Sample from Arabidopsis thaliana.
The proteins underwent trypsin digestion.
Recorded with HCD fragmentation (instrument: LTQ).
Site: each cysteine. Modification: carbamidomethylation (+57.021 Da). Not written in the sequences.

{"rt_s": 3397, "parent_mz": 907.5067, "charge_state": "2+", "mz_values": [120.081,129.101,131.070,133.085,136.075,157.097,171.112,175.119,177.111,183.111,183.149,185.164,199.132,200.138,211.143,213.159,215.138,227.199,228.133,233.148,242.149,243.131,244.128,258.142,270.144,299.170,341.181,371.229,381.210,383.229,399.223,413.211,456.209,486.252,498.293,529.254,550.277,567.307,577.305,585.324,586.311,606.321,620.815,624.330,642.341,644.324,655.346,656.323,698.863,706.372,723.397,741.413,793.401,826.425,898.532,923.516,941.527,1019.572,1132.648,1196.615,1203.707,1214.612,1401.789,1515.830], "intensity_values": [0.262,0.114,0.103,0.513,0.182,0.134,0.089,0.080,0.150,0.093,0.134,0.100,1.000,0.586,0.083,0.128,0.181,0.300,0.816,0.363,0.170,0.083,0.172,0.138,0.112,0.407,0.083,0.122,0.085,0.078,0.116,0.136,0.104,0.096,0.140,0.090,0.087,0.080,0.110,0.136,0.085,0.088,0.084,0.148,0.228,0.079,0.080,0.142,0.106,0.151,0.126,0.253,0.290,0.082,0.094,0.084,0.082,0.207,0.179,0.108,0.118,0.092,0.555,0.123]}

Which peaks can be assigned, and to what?
175.12 y1+ +R, 550.28 y4+ +MML, 706.37 y6+ +GV, 793.40 y7+ +S, 1019.57 y9+ +LL, 1132.65 y10+ +L, 1203.71 y11+ +A, 1401.79 y13+ +PT, 1515.83 y14+ +N, 228.13 b2+ +NL, 299.17 b3+ +A, 413.21 b4+ +N, 200.14 a2+, 244.13 internal SGV, 258.14 internal LSG, 270.14 internal PTA, 371.23 internal LLSG, 383.23 internal PTAL

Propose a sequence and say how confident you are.
NLANPTALLLSGVMMLR - secure, 99%

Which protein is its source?
Isocitrate dehydrogenase [NAD] catalytic subunit 5, mitochondrial (IDH5, Q945K7), residues 312 to 328 (other genes whose proteins hold it: 3).

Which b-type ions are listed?
b2, b3 and b4.